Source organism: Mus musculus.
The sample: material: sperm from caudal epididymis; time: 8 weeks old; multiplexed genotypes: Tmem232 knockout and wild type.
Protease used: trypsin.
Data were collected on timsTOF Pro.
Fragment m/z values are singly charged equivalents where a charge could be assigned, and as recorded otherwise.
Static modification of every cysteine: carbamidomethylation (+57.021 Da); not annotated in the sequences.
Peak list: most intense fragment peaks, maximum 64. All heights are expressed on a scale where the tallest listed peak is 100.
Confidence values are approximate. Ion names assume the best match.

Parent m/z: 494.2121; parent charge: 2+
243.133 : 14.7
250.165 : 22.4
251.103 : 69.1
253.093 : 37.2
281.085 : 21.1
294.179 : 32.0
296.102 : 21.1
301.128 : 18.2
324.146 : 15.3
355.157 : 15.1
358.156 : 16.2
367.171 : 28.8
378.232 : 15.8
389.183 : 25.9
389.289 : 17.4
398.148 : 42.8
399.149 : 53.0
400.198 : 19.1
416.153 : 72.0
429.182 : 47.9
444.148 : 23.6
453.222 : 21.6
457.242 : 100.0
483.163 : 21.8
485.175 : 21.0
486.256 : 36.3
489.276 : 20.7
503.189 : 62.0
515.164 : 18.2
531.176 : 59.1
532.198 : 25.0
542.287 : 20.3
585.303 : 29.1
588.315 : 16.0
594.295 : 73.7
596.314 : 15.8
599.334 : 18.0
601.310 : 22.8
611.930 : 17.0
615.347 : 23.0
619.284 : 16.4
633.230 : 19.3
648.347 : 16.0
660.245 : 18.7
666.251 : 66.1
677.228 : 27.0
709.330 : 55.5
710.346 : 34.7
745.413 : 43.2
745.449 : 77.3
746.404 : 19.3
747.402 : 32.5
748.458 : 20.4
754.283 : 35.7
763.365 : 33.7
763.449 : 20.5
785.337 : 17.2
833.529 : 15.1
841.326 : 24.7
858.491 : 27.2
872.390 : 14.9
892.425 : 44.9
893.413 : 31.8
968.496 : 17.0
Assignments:
251.103 → a2
294.179 → y2
416.153 → internal YN(+0.98)H
457.242 → y3
503.189 → a4
531.176 → b4
594.295 → y4
677.228 → b5-NH3
709.330 → y5
841.326 → b6
872.390 → y6
Plausible peptides:
1. DYN(+0.98)HYFK | 0.99
Chemical formula: C47H58N10O14
Precursor error: -3.8 ppm
Intensity explained: 30%
Bond coverage: 6 of 6
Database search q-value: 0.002
From protein: Keratin, type I cytoskeletal 19 (Krt19, P19001)
Protein positions: 129-135
Taxon: Mus musculus